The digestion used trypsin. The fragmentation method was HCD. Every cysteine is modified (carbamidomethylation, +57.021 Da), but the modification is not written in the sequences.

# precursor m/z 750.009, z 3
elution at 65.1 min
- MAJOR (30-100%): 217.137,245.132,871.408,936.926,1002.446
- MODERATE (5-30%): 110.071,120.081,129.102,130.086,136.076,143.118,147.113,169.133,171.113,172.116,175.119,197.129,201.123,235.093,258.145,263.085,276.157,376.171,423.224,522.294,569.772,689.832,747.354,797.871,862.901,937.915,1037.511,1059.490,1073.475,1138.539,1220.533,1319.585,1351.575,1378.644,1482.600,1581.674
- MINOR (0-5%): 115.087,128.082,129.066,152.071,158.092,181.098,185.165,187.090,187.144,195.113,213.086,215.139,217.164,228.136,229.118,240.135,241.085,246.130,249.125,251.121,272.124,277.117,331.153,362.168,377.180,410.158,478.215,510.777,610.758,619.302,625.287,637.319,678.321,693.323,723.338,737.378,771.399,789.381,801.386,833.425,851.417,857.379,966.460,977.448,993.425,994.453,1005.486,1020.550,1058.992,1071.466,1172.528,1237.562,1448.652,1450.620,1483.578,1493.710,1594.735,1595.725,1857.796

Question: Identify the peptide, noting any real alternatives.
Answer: MIMMFTDGGEDRVQDVFEK
Probability: 99%

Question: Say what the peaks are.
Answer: 120.08 -> F immonium, 129.10 -> y1-H2O, 130.09 -> y1-NH3, 147.11 -> y1, 217.14 -> a2, 228.14 -> internal VQ, 245.13 -> b2, 249.13 -> internal FT, 258.15 -> y2-H2O, 276.16 -> y2, 277.12 -> internal FE, 376.17 -> b3, 410.16 -> internal MMF, 423.22 -> y3, 510.78 -> y8 2+, 522.29 -> y4, 619.30 -> y5-H2O, 637.32 -> y5, 689.83 -> y12 2+, 747.35 -> y13 2+, 797.87 -> y14 2+, 862.90 -> y15-NH3 2+, 871.41 -> y15 2+, 936.93 -> y16 2+, 1002.45 -> y17 2+, 1020.55 -> y8, 1058.99 -> y18 2+, 1059.49 -> y18 2+ 13C, 1378.64 -> y12, 1594.74 -> y14, 1595.73 -> y14 13C

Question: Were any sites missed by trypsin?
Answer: Count: 1. Location: after R12.